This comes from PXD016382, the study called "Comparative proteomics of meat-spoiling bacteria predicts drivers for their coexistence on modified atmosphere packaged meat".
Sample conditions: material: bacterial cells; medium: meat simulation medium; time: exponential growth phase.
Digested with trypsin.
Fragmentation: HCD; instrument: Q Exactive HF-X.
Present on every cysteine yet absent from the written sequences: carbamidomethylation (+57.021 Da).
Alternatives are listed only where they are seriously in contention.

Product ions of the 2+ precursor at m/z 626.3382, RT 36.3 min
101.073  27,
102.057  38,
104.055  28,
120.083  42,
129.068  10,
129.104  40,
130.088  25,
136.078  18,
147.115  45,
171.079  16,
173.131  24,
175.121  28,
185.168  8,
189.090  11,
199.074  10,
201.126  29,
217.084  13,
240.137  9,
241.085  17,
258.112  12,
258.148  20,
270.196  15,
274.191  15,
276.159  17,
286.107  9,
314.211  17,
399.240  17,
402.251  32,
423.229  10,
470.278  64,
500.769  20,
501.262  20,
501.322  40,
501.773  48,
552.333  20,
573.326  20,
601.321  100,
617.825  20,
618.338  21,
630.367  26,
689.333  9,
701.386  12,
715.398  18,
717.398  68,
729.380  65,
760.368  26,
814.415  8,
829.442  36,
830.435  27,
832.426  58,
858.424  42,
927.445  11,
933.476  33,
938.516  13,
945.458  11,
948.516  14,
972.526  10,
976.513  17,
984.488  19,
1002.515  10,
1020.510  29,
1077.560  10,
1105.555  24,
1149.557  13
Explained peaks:
- 147.115: y1 +K
- 276.159: y2 +E
- 423.229: y3 +F
- 270.196: b2 +RL
- 552.333: b5 +PNA
- 715.398: b6 +Y
- 829.442: b7 +N
- 976.513: b8 +F
- 1105.555: b9 +E
- 129.104: y1-H2O
- 130.088: y1-NH3
- 258.148: y2-H2O
- 1077.560: y9-H2O
- 948.516: a8
- 617.825: precursor-NH3 2+
- 102.057: Imm-E
- 120.083: Imm-F
- 136.078: Imm-Y
Hits:
- RLPNAYNFEK [99%]
Modified residues: none; Formula: C57H86N16O16; Monoisotopic mass: 1250.6408 Da; Cleavages seen: 6 of 9; From protein: Protein DltD (dltD, A0A7Z8CYP8); Position in protein: 237-246; Species: Carnobacterium divergens; Stretches of unproven order: R1-L2, P3-A5
Further peaks fit a co-eluting peptide: RLEAMQESTDSEVQVR [z=3] - y1 175.121, y2 274.191, b3 399.240, y3 402.251, b4 470.278, y4 501.322, b5 601.321, y5 630.367, y6 717.398, b6 729.380, y7 832.426, b7 858.424, y8 933.476, b8 945.458, y9 1020.510, y10 1149.557